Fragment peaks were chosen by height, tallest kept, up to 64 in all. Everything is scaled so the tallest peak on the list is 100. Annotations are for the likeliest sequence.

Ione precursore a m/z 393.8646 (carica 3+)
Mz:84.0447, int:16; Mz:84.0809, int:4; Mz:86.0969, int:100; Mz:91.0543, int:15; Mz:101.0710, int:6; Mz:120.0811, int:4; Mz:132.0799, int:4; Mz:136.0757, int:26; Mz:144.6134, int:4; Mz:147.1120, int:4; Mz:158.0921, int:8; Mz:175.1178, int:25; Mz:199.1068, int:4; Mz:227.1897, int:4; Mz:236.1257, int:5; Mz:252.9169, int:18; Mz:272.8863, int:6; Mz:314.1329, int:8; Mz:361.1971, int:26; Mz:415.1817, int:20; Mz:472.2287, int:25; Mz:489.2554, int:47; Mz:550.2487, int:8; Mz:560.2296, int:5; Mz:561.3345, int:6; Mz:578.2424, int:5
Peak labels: imm(E-H2O) (84.0447), imm(L/I) (86.0969), imm(Q) (101.0710), imm(Y) (136.0757), y1-NH3 (158.0921), y1 (175.1178), b2 (199.1068), int. PSE (314.1329), y2 (361.1971), b4 (415.1817), y3-NH3 (472.2287), y3 (489.2554), a5 (550.2487), b5-H2O (560.2296), b5 (578.2424)
Sequence: TPSEYIQWR
Confidence: firm
Could also be: none
Modified residues: none
Molecular formula: C54H78N14O16
Monoisotopic mass: 1178.5720 Da
Error: -0.0 ppm
Bonds covered: 6 of 8
Order taken from the database: T1-P2, S3-E4

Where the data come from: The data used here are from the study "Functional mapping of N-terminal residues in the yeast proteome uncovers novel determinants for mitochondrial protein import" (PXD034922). Sample source (organism): Saccharomyces cerevisiae. Sample details: strain: BY4741; material: cells; genotype: MAK3-protein A tagged; treatment: bait Mak3p (NatC); extract: IgG affinity purification of translating ribosomes (sel-TRAP). Protease: trypsin. The peptide ions were fragmented by HCD; the mass spectrometer was Q Exactive.